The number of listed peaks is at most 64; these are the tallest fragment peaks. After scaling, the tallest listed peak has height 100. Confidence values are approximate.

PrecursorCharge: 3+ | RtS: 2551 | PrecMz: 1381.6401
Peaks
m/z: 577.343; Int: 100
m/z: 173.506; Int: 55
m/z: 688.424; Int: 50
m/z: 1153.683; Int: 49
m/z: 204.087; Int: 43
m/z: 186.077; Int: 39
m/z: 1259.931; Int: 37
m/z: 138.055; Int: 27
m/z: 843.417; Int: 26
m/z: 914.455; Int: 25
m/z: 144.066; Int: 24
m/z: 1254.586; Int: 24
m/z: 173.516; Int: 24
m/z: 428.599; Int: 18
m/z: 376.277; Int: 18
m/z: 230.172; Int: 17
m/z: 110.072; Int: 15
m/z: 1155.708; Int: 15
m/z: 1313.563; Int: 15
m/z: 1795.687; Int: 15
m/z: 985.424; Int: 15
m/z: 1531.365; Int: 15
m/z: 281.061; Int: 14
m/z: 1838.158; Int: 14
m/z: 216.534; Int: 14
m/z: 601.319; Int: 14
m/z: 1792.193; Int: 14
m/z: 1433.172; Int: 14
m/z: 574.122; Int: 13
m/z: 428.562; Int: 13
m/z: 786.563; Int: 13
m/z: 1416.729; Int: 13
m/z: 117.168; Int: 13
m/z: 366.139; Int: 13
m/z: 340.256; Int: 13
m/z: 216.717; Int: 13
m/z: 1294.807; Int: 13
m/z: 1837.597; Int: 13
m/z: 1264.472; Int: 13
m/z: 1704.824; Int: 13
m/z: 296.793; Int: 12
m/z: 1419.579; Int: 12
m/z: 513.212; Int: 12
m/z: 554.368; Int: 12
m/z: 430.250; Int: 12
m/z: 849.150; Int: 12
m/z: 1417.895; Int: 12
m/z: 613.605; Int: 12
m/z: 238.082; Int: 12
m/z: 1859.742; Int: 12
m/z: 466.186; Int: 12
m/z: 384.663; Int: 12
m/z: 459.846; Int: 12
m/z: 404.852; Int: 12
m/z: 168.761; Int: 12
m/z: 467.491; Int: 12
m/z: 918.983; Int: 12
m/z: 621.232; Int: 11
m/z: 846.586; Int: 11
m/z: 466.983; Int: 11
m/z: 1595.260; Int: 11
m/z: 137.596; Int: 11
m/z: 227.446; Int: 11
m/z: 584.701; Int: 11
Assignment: no peptide assigned

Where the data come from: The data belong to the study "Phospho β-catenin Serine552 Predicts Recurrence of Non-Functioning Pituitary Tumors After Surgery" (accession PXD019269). Biological source: Homo sapiens. Conditions of this sample: material: pituitary tumour tissue; clinical group: non-functioning pituitary tumour; extract: TiO2 phosphopeptide enrichment; tmt channels: non-invasive/non-recurrent (126), invasive (127, 129), recurrent (130); fraction: bRPLC fraction 5. The enzyme used for digestion was trypsin. The mass spectrometer used was LTQ Orbitrap, with HCD as the fragmentation method.